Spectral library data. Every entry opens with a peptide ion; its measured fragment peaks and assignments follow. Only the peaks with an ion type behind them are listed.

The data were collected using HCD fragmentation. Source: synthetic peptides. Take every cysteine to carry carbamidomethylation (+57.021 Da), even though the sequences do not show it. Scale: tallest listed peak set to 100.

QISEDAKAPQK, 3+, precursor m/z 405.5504
```text
129.102 [5] = y1-H2O
147.113 [3] = y1
214.155 [4] = a2
217.082 [2] = SE internal
225.123 [4] = b2-NH3
242.149 [1] = b2
286.182 [1] = y5++
312.155 [2] = b3-NH3
321.700 [24] = y6++
325.170 [3] = y9+++
332.108 [2] = SED internal
372.223 [4] = y3
379.214 [7] = y7++
399.547 [100] = p-H2O+++
413.207 [1] = b8-H2O++
434.729 [2] = y8-H2O++
443.260 [5] = y4
443.735 [7] = y8++
478.245 [5] = y9-H2O++
487.251 [68] = y9++
525.764 [2] = b10-H2O++
534.770 [1] = b10++
543.794 [3] = y10++
555.241 [9] = b5-H2O
573.251 [1] = b5
626.278 [1] = b6-H2O
757.421 [2] = y7
```
Assignment confidence: 99%

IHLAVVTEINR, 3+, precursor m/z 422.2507
```text
157.134 [11] = LA-CO internal
173.128 [15] = VT-CO internal
175.119 [8] = y1
185.129 [13] = LA internal
201.123 [8] = VT internal
203.103 [11] = TE-CO internal
231.097 [11] = TE internal
251.150 [20] = b2
289.162 [19] = y2
316.672 [13] = y5++
364.234 [13] = b3
402.246 [73] = y3
416.246 [29] = p-H2O+++
435.272 [26] = b4
506.344 [12] = a5
531.289 [66] = y4
534.340 [100] = b5
632.336 [91] = y5
633.408 [32] = b6
716.446 [8] = b7-H2O
```
Assignment confidence: 99%